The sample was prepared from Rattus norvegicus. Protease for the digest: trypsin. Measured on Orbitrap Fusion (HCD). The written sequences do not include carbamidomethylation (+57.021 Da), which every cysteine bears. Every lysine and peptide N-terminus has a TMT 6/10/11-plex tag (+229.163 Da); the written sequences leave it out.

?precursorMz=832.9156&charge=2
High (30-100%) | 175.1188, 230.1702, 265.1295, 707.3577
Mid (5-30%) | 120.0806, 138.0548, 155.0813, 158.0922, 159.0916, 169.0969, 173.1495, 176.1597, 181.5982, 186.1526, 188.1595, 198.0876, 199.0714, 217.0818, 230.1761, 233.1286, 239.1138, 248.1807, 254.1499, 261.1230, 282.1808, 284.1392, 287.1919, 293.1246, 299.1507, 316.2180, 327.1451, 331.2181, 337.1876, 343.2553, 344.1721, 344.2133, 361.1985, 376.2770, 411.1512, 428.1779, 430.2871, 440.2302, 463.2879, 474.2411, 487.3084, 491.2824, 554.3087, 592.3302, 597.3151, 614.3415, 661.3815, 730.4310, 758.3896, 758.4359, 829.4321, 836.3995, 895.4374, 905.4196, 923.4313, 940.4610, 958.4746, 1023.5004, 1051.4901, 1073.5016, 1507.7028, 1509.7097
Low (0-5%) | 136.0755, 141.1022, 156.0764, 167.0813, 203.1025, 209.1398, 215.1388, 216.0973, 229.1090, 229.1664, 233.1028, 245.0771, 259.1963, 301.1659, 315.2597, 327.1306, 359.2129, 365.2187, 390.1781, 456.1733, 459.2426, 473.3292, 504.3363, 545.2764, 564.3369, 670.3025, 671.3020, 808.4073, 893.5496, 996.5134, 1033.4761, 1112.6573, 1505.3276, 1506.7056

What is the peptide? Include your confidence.
GGFTDESQPGVWR - secure

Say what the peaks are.
175.12 y1; 361.20 y2; 614.34 y5; 829.43 y7; 958.47 y8; 1073.50 y9; 287.19 b1; 344.21 b2; 491.28 b3; 592.33 b4; 707.36 b5; 836.40 b6; 923.43 b7; 1051.49 b8; 158.09 y1-NH3; 344.17 y2-NH3; 597.32 y5-NH3; 940.46 y8-H2O; 905.42 b7-H2O; 1033.48 b8-H2O; 259.20 a1; 316.22 a2; 463.29 a3; 564.34 a4; 808.41 a6; 895.44 a7; 1023.50 a8; 254.15 int PGV; 440.23 int PGVW; 120.08 Imm-F; 159.09 Imm-W; 230.17 tag ion

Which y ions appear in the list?
y1, y2, y5, y7, y8 and y9.

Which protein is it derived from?
E3 ubiquitin-protein ligase pellino homolog (Peli2, A0A8I5YCN0), residues 260 to 272; number of other genes with the same peptide: 1.

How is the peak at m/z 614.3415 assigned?
The peak at m/z 614.3415 comes from y5, that is, the last 5 residues (PGVWR), charge 1+.

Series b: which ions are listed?
b1, b2, b3, b4, b5, b6, b7 and b8.